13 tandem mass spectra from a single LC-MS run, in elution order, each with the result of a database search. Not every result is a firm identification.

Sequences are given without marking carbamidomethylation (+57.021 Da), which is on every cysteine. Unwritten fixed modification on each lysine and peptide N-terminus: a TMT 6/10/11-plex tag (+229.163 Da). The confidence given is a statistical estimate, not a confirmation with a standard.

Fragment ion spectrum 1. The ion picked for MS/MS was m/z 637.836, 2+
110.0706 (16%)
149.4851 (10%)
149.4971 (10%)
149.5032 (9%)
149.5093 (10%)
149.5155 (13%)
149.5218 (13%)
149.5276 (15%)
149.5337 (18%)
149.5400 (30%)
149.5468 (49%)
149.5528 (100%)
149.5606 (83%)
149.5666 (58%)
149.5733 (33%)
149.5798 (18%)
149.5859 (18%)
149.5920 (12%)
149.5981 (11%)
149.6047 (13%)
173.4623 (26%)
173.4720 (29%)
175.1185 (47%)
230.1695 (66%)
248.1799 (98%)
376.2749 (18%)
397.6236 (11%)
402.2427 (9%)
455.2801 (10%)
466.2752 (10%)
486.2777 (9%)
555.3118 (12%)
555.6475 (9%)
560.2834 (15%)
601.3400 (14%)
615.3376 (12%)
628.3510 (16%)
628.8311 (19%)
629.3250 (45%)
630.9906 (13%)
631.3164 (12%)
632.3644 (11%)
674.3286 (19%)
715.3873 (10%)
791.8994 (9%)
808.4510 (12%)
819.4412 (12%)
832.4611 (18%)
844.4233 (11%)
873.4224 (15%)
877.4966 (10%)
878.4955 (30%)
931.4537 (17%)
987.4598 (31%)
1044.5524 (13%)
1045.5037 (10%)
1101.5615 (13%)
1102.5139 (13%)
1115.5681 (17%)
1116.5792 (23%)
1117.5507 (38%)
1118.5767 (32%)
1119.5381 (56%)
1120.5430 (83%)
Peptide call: NSENAQNLR [almost certain]
Molecular formula: C48[13C]4H88N17[15N]O19; Matched intensity: 21%; Protein's organism: Chaetomium thermophilum
What each peak is: 175.1185: y1+, 402.2427: y3+, 601.3400: y5+, 715.3873: y6+, 844.4233: y7+, 931.4537: y8+, 560.2834: b3+, 674.3286: b4+, 873.4224: b6+, 987.4598: b7+, 628.8311: precursor-H2O++, 629.3250: precursor-NH3++, 230.1695: whole tag

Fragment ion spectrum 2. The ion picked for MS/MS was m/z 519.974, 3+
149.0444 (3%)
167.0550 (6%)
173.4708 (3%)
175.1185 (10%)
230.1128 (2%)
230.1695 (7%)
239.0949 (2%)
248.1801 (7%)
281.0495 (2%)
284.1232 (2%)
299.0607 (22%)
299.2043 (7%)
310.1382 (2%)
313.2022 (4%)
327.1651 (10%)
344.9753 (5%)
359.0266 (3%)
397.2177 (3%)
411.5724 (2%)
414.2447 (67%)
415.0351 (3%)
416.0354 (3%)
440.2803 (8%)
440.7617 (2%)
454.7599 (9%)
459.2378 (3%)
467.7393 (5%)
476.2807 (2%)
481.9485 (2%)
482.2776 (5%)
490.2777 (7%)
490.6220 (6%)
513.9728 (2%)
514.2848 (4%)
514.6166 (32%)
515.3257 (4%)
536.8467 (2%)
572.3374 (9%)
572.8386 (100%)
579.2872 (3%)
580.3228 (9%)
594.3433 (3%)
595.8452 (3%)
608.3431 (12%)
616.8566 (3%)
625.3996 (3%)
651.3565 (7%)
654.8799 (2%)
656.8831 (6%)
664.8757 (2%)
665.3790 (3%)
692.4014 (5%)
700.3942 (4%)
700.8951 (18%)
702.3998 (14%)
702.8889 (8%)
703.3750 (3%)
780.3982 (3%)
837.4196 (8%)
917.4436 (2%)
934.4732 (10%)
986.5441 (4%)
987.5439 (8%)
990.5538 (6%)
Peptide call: SQQVKDPAAR [more likely than not]
What each peak is: 175.1185: y1+, 414.2447: y4+, 515.3257: b5++, 572.8386: b6++, 656.8831: b8++, 692.4014: b9++, 397.2177: y4-NH3+, 513.9728: precursor-H2O+++, 284.1232: internal DPA, 230.1695: whole tag

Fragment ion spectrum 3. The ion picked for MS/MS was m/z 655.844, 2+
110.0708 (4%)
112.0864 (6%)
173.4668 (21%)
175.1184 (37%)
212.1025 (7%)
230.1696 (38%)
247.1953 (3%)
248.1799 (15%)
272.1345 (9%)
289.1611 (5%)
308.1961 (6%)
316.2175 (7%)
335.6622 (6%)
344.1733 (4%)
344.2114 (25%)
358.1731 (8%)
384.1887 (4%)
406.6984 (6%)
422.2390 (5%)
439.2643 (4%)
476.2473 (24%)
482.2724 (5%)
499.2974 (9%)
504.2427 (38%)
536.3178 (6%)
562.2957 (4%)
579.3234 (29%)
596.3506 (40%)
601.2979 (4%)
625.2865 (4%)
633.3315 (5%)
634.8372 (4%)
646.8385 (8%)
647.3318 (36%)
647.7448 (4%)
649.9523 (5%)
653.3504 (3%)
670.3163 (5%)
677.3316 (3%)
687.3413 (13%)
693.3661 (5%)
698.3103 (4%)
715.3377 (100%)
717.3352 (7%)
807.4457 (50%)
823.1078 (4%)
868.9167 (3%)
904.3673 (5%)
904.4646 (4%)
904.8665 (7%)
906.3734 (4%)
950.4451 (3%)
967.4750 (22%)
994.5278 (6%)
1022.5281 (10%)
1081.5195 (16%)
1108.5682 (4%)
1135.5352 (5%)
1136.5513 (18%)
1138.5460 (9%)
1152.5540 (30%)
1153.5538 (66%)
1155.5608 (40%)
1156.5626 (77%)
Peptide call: NCPNPPINR [almost certain]
Molecular formula: C52[13C]4H92N17[15N]O16S; Matched intensity: 57%; Protein's organism: Chaetomium thermophilum
What each peak is: 175.1184: y1+, 289.1611: y2+, 499.2974: y4+, 596.3506: y5+, 807.4457: y7+, 967.4750: y8+, 344.2114: b1+, 504.2427: b2+, 601.2979: b3+, 715.3377: b4+, 1022.5281: b7+, 272.1345: y2-NH3+, 482.2724: y4-NH3+, 579.3234: y5-NH3+, 693.3661: y6-NH3+, 950.4451: y8-NH3+, 698.3103: b4-NH3+, 316.2175: a1+, 476.2473: a2+, 687.3413: a4+, 994.5278: a7+, 646.8385: precursor-H2O++, 647.3318: precursor-NH3++, 212.1025: internal PN, 308.1961: internal PPI, 422.2390: internal NPPI, 633.3315: internal PNPPIN, 112.0864: imm R-NH3, 230.1696: whole tag

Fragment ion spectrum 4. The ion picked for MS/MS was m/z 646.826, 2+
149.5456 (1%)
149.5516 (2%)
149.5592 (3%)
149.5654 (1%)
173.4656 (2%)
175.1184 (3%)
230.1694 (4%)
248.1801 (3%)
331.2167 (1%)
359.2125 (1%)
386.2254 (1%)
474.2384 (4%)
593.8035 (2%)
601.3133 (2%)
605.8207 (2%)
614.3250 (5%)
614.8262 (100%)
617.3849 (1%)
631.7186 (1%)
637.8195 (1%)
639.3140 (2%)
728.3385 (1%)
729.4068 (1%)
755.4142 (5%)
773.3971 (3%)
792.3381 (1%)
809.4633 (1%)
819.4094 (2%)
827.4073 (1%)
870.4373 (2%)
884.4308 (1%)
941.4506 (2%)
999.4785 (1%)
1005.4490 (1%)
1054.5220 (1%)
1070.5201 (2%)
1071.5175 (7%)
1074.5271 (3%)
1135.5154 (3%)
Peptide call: EDGGGM[Oxidation]VGGLR [highly likely]
Molecular formula: C49[13C]4H90N15[15N]O19S; Matched intensity: 72%; Protein's organism: Chaetomium thermophilum
What each peak is: 175.1184: y1+, 819.4094: y9+, 359.2125: b1+, 474.2384: b2+, 792.3381: b6+, 1005.4490: b9+, 755.4142: y9-CH4SO+, 870.4373: y10-CH4SO+, 728.3385: b6-CH4SO+, 827.4073: b7-CH4SO+, 884.4308: b8-CH4SO+, 941.4506: b9-CH4SO+, 331.2167: a1+, 614.8262: precursor-CH4SO++, 637.8195: precursor-H2O++, 230.1694: whole tag

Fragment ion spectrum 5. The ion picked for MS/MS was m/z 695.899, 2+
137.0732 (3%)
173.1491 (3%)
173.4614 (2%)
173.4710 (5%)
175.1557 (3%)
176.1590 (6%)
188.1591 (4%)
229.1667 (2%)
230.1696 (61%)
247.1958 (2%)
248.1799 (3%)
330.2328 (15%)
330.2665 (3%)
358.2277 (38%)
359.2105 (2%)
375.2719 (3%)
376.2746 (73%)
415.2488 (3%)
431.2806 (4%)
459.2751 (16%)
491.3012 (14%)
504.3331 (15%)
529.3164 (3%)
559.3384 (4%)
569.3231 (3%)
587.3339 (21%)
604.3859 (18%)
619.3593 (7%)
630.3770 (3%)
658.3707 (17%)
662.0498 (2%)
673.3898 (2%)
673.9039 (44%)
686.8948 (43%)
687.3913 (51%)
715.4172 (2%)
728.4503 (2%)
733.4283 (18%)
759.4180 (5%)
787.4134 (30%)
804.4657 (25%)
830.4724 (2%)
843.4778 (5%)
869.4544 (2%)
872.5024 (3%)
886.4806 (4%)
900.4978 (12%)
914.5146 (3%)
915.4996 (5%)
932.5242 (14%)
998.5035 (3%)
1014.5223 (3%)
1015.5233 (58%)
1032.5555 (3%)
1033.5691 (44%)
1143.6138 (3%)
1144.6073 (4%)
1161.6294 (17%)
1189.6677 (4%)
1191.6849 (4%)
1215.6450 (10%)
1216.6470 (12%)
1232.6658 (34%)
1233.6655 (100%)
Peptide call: QTQAELDK [almost certain]
Molecular formula: C54[13C]8H105N13[15N]2O20; Matched intensity: 65%; Protein's organism: Chaetomium thermophilum
What each peak is: 376.2746: y1+, 491.3012: y2+, 604.3859: y3+, 733.4283: y4+, 804.4657: y5+, 932.5242: y6+, 1033.5691: y7+, 358.2277: b1+, 459.2751: b2+, 587.3339: b3+, 658.3707: b4+, 787.4134: b5+, 900.4978: b6+, 1015.5233: b7+, 715.4172: y4-H2O+, 914.5146: y6-H2O+, 915.4996: y6-NH3+, 569.3231: b3-H2O+, 998.5035: b7-NH3+, 330.2328: a1+, 431.2806: a2+, 559.3384: a3+, 630.3770: a4+, 759.4180: a5+, 872.5024: a6+, 686.8948: precursor-H2O++, 687.3913: precursor-NH3++, 230.1696: whole tag

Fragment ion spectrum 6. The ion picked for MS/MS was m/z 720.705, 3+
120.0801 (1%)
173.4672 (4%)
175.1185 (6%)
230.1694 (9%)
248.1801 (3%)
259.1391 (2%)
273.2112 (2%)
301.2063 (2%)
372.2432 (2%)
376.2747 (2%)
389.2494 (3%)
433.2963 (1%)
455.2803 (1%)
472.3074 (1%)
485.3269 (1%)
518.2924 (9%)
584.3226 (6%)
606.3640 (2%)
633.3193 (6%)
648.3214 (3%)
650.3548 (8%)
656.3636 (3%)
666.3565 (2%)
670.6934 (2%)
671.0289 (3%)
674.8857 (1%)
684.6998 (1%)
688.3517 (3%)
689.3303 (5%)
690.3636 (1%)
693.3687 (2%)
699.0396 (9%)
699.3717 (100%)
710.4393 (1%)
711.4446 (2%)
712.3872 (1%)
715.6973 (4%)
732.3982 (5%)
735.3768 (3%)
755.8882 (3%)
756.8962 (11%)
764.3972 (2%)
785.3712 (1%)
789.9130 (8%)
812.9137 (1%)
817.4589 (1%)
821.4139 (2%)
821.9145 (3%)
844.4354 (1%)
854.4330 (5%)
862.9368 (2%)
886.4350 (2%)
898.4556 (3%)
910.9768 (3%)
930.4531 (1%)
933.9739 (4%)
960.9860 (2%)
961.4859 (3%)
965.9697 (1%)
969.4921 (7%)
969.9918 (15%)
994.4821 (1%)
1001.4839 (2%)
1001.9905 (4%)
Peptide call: AAM[Oxidation]EPYFKDDELTR [almost certain]
Molecular formula: C90[13C]8H152N20[15N]2O30S; Matched intensity: 59%; Protein's organism: Chaetomium thermophilum
What each peak is: 175.1185: y1+, 389.2494: y3+, 518.2924: y4+, 633.3193: y5+, 756.8962: y10++, 821.4139: y11++, 930.4531: y13++, 301.2063: b1+, 372.2432: b2+, 648.3214: b4+, 764.3972: b9++, 821.9145: b10++, 886.4350: b11++, 259.1391: y2-NH3+, 699.3717: y9-H2O++, 898.4556: y13-CH4SO++, 455.2803: b3-CH4SO+, 584.3226: b4-CH4SO+, 844.4354: b6-CH4SO+, 755.8882: b9-NH3++, 933.9739: b12-H2O++, 273.2112: a1+, 120.0801: imm F, 230.1694: whole tag

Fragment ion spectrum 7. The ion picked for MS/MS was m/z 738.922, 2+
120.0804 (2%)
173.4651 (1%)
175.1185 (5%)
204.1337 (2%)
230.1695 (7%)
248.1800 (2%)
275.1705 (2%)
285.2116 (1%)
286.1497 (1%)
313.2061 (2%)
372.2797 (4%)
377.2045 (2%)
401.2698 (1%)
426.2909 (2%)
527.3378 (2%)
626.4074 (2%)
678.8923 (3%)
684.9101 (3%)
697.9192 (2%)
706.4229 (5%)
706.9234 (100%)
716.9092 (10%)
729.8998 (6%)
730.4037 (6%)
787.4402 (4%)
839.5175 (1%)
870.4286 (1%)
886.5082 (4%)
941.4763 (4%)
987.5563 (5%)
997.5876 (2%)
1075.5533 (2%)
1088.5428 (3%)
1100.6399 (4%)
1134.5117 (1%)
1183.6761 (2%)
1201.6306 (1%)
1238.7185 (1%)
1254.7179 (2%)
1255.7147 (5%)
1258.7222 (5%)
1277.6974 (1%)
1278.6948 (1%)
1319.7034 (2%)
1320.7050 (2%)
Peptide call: M[Oxidation]ITVGGVGTLQR [highly likely]
Molecular formula: C60[13C]4H114N17[15N]O19S; Matched intensity: 65%; Protein's organism: Chaetomium thermophilum
What each peak is: 175.1185: y1+, 787.4402: y8+, 886.5082: y9+, 987.5563: y10+, 1100.6399: y11+, 377.2045: b1+, 286.1497: y2-NH3+, 426.2909: b2-CH4SO+, 527.3378: b3-CH4SO+, 626.4074: b4-CH4SO+, 839.5175: b7-CH4SO+, 997.5876: b9-CH4SO+, 706.9234: precursor-CH4SO++, 730.4037: precursor-NH3++, 230.1695: whole tag

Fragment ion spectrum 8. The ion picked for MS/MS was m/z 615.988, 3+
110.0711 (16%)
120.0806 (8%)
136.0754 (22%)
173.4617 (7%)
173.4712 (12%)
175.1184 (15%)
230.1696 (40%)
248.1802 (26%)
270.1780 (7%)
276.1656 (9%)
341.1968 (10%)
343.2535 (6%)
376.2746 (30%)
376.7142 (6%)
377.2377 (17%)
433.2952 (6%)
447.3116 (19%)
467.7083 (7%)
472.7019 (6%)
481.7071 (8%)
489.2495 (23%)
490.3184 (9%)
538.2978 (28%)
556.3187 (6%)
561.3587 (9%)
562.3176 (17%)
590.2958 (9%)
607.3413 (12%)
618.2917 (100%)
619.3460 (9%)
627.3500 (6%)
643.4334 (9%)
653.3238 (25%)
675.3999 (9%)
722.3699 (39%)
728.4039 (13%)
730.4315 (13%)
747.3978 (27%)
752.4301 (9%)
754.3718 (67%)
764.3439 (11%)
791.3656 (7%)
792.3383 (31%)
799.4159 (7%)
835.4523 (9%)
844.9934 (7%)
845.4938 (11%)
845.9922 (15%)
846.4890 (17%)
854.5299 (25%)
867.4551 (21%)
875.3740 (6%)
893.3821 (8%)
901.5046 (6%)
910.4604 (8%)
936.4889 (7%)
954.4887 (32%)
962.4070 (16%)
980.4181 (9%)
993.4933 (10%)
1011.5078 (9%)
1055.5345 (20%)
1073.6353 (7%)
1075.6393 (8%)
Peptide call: NFAGQYTIDCAK [almost certain]
Molecular formula: C76[13C]8H130N18[15N]2O24S; Matched intensity: 24%; Protein's organism: Chaetomium thermophilum
What each peak is: 376.2746: y1+, 447.3116: y2+, 607.3413: y3+, 722.3699: y4+, 835.4523: y5+, 562.3176: b3+, 747.3978: b5+, 910.4604: b6+, 1011.5078: b7+, 993.4933: b7-H2O+, 120.0806: imm F, 136.0754: imm Y, 230.1696: whole tag

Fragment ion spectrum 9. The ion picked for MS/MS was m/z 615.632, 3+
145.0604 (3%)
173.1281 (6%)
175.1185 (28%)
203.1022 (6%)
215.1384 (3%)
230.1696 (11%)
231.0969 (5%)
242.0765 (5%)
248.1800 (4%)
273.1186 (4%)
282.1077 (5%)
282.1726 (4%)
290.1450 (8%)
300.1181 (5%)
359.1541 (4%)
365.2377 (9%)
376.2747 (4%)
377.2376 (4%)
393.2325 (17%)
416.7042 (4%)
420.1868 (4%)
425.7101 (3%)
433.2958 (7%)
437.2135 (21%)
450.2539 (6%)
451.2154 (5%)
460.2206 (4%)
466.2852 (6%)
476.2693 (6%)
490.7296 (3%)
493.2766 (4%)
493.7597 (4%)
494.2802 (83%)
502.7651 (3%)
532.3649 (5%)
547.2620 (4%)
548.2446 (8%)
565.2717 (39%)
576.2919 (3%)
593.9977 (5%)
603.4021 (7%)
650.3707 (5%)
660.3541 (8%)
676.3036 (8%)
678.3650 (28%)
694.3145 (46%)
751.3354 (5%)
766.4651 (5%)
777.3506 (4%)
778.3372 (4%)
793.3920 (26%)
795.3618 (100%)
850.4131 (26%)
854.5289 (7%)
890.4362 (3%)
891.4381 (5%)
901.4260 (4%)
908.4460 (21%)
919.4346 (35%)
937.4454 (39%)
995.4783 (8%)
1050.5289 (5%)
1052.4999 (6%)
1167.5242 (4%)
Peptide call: YTPSDGSLTEQFDR [almost certain]
Molecular formula: C77[13C]4H122N19[15N]O29; Matched intensity: 85%; Protein's organism: Chaetomium thermophilum
What each peak is: 175.1185: y1+, 290.1450: y2+, 437.2135: y3+, 565.2717: y4+, 694.3145: y5+, 795.3618: y6+, 908.4460: y7+, 995.4783: y8+, 1052.4999: y9+, 1167.5242: y10+, 676.3036: y12++, 393.2325: b1+, 494.2802: b2+, 678.3650: b4+, 793.3920: b5+, 850.4131: b6+, 937.4454: b7+, 1050.5289: b8+, 273.1186: y2-NH3+, 420.1868: y3-NH3+, 547.2620: y4-H2O+, 548.2446: y4-NH3+, 777.3506: y6-H2O+, 778.3372: y6-NH3+, 890.4362: y7-H2O+, 476.2693: b2-H2O+, 660.3541: b4-H2O+, 919.4346: b7-H2O+, 365.2377: a1+, 466.2852: a2+, 650.3707: a4+, 145.0604: internal GS, 203.1022: internal TE-CO, 215.1384: internal LT, 231.0969: internal TE, 282.1077: internal PSD-H2O, 300.1181: internal PSD, 359.1541: internal TEQ, 230.1696: whole tag

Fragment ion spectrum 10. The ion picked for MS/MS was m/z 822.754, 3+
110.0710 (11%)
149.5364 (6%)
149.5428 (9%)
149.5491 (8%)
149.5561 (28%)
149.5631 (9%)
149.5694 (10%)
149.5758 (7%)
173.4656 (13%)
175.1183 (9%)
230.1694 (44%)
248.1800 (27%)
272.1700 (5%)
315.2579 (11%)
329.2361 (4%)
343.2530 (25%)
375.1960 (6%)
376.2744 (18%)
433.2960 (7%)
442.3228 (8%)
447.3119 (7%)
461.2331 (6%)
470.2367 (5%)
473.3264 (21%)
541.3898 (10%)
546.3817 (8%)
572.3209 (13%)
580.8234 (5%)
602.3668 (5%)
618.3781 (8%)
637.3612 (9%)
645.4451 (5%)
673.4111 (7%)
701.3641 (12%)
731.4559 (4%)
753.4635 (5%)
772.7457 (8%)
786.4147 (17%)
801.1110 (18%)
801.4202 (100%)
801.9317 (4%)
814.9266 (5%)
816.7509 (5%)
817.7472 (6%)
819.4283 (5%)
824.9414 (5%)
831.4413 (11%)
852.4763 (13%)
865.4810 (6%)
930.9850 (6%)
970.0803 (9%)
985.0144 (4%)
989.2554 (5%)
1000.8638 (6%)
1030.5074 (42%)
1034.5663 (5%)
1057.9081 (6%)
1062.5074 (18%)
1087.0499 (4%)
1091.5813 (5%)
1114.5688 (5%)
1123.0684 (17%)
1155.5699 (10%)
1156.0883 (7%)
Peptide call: LPEFDAQM[Oxidation]EEVKAEAER [highly likely]
Molecular formula: C101[13C]8H174N24[15N]2O36S; Matched intensity: 37%; Protein's organism: Chaetomium thermophilum
What each peak is: 175.1183: y1+, 375.1960: y3+, 580.8234: y8++, 1062.5074: y16++, 343.2530: b1+, 831.4413: b5+, 1030.5074: y16-CH4SO++, 315.2579: a1+, 801.4202: precursor-CH4SO+++, 816.7509: precursor-H2O+++, 230.1694: whole tag

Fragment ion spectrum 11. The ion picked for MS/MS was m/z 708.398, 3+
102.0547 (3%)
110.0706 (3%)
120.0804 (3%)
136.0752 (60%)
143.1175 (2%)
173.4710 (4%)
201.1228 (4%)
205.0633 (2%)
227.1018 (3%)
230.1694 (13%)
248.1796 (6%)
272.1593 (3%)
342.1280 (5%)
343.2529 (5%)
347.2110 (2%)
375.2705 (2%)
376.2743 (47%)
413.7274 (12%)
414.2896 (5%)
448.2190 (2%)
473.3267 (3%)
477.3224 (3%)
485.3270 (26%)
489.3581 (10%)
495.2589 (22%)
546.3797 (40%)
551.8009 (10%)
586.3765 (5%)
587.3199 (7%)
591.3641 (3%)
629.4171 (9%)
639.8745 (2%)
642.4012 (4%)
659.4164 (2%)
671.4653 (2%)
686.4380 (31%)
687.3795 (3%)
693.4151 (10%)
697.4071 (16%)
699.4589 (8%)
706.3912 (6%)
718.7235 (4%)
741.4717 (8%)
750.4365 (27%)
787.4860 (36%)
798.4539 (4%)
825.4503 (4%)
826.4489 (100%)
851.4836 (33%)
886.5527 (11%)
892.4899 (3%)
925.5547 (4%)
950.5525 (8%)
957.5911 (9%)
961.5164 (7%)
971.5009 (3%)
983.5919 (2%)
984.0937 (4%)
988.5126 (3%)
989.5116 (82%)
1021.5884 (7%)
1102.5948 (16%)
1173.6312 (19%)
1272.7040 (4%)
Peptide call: IAAPDEYLAVTGM[Oxidation]GIK [almost certain]
Molecular formula: C90[13C]8H161N19[15N]2O28S; Matched intensity: 81%; Protein's organism: Chaetomium thermophilum
What each peak is: 376.2743: y1+, 489.3581: y2+, 546.3797: y3+, 693.4151: y4+, 347.2110: y4++, 750.4365: y5+, 851.4836: y6+, 950.5525: y7+, 1021.5884: y8+, 343.2529: b1+, 414.2896: b2+, 485.3270: b3+, 697.4071: b5+, 826.4489: b6+, 989.5116: b7+, 1102.5948: b8+, 1173.6312: b9+, 1272.7040: b10+, 629.4171: y4-CH4SO+, 686.4380: y5-CH4SO+, 787.4860: y6-CH4SO+, 886.5527: y7-CH4SO+, 957.5911: y8-CH4SO+, 971.5009: b7-H2O+, 798.4539: a6+, 961.5164: a7+, 201.1228: internal VT, 205.0633: internal GM[Oxidation], 272.1593: internal AVT, 342.1280: internal PDE, 102.0547: imm E, 136.0752: imm Y, 230.1694: whole tag

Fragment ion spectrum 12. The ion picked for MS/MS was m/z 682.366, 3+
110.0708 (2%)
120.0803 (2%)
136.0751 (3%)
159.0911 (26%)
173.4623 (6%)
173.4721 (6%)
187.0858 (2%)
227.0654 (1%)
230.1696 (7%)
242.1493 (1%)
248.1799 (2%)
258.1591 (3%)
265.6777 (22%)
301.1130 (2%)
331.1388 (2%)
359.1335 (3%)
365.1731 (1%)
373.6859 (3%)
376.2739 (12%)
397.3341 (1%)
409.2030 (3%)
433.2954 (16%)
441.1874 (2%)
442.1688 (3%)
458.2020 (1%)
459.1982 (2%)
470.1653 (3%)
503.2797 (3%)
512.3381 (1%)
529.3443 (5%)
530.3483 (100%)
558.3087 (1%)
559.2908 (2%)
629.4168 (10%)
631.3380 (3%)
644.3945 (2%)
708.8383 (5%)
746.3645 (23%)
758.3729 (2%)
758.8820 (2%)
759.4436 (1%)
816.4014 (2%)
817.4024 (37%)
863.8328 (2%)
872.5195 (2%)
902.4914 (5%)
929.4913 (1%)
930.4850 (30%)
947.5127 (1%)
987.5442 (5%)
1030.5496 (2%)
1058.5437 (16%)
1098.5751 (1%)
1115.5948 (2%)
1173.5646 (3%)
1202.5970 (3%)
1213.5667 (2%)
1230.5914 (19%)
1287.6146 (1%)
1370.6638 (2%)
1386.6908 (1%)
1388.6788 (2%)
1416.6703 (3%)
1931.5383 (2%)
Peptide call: SWQDAIQDGWVPGK [almost certain]
Molecular formula: C88[13C]8H143N21[15N]2O26; Matched intensity: 82%; Protein's organism: Chaetomium thermophilum
What each peak is: 376.2739: y1+, 433.2954: y2+, 530.3483: y3+, 265.6777: y3++, 629.4168: y4+, 872.5195: y6+, 987.5442: y7+, 1115.5948: y8+, 558.3087: y8++, 503.2797: b2+, 631.3380: b3+, 746.3645: b4+, 817.4024: b5+, 930.4850: b6+, 1058.5437: b7+, 1173.5646: b8+, 1230.5914: b9+, 1416.6703: b10+, 512.3381: y3-H2O+, 1098.5751: y8-NH3+, 1213.5667: b9-NH3+, 902.4914: a6+, 1030.5496: a7+, 1202.5970: a9+, 1388.6788: a10+, 242.1493: internal IQ, 301.1130: internal QDG, 359.1335: internal DGW, 458.2020: internal DGWV, 159.0911: imm W, 230.1696: whole tag

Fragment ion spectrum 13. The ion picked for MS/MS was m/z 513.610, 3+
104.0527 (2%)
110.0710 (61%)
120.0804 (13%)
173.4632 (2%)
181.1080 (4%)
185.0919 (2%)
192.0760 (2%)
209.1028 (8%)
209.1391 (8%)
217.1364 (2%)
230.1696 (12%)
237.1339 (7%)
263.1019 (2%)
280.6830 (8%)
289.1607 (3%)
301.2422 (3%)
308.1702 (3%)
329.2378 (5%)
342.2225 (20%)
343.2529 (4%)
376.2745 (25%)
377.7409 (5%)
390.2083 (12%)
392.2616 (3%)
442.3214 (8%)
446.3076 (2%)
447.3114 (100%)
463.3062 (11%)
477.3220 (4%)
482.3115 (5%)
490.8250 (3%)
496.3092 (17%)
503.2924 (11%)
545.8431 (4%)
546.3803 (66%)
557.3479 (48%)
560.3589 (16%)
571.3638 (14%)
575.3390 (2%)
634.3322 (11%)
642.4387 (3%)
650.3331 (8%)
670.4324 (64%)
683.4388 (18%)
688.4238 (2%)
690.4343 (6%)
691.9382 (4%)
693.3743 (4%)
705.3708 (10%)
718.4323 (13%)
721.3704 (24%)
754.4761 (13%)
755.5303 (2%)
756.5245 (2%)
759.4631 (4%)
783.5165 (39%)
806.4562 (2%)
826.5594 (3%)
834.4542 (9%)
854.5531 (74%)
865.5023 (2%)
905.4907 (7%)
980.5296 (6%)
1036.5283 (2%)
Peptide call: FDTGALAMITGGR [highly likely]
Molecular formula: C64[13C]4H112N17[15N]O20S; Matched intensity: 15%; Protein's organism: Chaetomium thermophilum
What each peak is: 289.1607: y3+, 390.2083: y4+, 503.2924: y5+, 634.3322: y6+, 705.3708: y7+, 650.3331: b4+, 721.3704: b5+, 834.4542: b6+, 905.4907: b7+, 1036.5283: b8+, 693.3743: a5+, 806.4562: a6+, 104.0527: imm M, 120.0804: imm F, 230.1696: whole tag
Apparently also in the isolation window: VLDLIAHVAK [z=3] - 376.2745: y1+, 442.3214: b2+, 447.3114: y2+, 546.3803: y3+, 557.3479: b3+, 670.4324: b4+, 683.4388: y4+, 754.4761: y5+, 783.5165: b5+, 854.5531: b6+

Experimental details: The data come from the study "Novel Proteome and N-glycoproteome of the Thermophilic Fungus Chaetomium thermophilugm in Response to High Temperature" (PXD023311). Sample: Thermochaetoides thermophila. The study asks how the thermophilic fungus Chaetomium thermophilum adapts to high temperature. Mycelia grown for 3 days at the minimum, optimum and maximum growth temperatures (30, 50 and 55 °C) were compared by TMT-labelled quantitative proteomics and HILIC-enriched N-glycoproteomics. Sample conditions: strain: CGMCC 3.17990; material: mycelium; medium: CCM medium; time: 3 days growth; temperature: 30, 50 and 55 °C mixed in one TMT set; fraction: 7. Enzyme: trypsin. Precursors were fragmented using HCD; instrument: Q Exactive Plus.